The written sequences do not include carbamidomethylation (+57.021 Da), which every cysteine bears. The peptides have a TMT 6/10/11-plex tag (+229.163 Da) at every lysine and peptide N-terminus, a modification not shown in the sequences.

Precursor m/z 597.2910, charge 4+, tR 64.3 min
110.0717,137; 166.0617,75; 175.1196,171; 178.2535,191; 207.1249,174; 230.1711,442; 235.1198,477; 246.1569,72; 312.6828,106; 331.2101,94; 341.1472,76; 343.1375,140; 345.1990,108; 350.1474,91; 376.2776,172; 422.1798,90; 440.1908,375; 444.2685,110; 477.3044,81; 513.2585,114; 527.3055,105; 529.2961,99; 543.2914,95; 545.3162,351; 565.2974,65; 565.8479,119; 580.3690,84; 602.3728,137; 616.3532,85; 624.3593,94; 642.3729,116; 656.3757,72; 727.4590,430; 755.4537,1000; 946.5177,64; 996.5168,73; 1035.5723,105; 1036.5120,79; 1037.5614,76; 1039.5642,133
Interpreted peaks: 230.1711 intact tag; 175.1196 y(1); 110.0717 immonium H; 513.2585 b(8)-H2O^2; 543.2914 y(5); 331.2101 y(3); 996.5168 y(9); 656.3757 y(6)
Likeliest peptide: NM(ox)HLSGGTM(ox)AEPQDIPDGVR 90%
Elemental formula: C95[13C]4H161N28[15N]O35S2 | Monoisotopic mass: 2385.1256 Da | Error: +3.9 ppm | Intensity explained: 18% | Cleavages seen: 5 of 19 | Protein match: Glycine betaine methyltransferase (mtgB, Q24SP7) | Location: 129-148

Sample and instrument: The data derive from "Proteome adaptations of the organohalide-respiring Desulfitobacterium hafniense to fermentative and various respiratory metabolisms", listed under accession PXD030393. Taxon: Desulfitobacterium hafniense DCB-2. The protein sample was treated with trypsin for digestion. Tandem mass spectra were obtained on Orbitrap Fusion Lumos by means of HCD fragmentation.